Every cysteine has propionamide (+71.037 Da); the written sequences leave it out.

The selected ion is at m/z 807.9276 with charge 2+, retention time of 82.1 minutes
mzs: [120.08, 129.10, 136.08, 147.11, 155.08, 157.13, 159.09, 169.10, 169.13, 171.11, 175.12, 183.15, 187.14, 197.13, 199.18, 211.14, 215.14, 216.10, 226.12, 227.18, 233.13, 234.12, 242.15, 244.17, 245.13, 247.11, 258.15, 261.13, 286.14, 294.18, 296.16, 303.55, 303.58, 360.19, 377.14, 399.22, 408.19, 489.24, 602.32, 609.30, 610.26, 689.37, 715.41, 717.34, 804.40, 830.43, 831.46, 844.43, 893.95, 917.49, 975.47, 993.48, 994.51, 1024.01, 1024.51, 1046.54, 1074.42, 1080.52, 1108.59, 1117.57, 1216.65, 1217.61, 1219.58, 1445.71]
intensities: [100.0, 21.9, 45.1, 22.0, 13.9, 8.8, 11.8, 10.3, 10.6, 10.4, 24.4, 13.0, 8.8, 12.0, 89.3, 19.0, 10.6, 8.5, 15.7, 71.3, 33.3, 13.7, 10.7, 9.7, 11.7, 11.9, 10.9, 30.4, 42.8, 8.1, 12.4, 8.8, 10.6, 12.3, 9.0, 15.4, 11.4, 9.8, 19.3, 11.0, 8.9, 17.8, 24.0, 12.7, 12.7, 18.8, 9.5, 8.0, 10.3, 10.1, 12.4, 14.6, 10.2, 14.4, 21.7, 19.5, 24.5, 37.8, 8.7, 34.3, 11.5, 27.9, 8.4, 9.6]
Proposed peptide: DGLLVAELDLNLCR
How sure: 0.99
Other possibilities: none
Mods: only the fixed ones
Chemical formula: C69H119N19O23S
Share of listed intensity explained: 16%
Bond coverage: 8 of 13
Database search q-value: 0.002
Source protein: Beta-ureidopropionase (UPB1, A7MBE8)
Protein positions: 335-348
Species: Bos taurus
Fragment assignments: y1 (175.12), y5 (689.37), y6 (804.40), y7 (917.49), y8 (1046.54), y9 (1117.57), y10 (1216.65), b3 (286.14), b4 (399.22), a3 (258.15)

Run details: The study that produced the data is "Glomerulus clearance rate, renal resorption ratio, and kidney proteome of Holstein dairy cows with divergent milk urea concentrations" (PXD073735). Origin (species): Bos taurus. Peptides were produced with trypsin as the protease. Analysis was carried out on Q Exactive HF.